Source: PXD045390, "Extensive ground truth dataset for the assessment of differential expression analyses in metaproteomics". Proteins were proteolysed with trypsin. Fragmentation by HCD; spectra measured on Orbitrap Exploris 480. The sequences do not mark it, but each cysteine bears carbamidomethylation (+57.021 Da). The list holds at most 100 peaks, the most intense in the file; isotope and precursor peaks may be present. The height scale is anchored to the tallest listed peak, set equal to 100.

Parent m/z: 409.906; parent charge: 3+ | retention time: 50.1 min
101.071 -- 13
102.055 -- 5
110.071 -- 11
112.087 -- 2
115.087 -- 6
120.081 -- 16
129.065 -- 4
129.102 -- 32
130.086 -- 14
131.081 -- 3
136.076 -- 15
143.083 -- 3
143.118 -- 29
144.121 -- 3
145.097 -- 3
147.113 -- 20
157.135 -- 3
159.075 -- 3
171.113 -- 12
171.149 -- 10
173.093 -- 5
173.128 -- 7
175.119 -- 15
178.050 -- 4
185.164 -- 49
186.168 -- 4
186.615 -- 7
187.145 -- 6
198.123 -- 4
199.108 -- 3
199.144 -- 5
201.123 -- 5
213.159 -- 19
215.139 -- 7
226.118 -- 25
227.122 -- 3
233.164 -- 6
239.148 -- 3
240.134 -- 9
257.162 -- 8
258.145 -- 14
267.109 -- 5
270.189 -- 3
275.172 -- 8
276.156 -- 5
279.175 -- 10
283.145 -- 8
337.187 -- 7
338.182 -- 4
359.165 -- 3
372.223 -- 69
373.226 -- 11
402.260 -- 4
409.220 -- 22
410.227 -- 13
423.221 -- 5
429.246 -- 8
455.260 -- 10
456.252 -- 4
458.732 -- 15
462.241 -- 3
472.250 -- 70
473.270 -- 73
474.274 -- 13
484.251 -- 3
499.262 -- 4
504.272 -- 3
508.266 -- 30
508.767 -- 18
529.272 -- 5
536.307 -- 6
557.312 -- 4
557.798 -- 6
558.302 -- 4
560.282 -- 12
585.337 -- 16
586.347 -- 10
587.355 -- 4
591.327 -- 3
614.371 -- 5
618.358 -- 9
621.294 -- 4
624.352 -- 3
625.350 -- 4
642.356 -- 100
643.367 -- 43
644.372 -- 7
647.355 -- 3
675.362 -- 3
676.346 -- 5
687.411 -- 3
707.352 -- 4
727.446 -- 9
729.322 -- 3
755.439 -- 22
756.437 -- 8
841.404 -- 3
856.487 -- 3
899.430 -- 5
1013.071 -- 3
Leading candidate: LRSDLGITPQK, almost certain
Monoisotopic mass: 1226.6983 Da | Explained intensity: 53% | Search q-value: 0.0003 | Order taken from the database: L1-R2, S3-D4
What each peak is: 642.36 = b6 | 473.27 = y4 | 472.25 = b4 | 372.22 = y3 | 129.10 = y1-H2O | 143.12 = internal LG-CO | 226.12 = internal PQ | 755.44 = b7 | 147.11 = y1 | 585.34 = b5 | 130.09 = y1-NH3 | 258.15 = y2-NH3 | 474.27 = y4 iso1 | 101.07 = immonium Q | 171.11 = internal LG | 373.23 = y3 iso1 | 455.26 = y4-H2O | 727.45 = a7 | 275.17 = y2 | 756.44 = b7 iso1 | 257.16 = y2-H2O | 186.62 = y3++ | 215.14 = internal IT | 187.15 = internal IT-CO | 198.12 = internal PQ-CO | 199.11 = internal TP | 359.17 = internal RSD | 856.49 = b8 | 270.19 = b2 | 227.12 = internal PQ iso1 | 144.12 = internal LG-CO iso1 | 112.09 = immonium R-NH3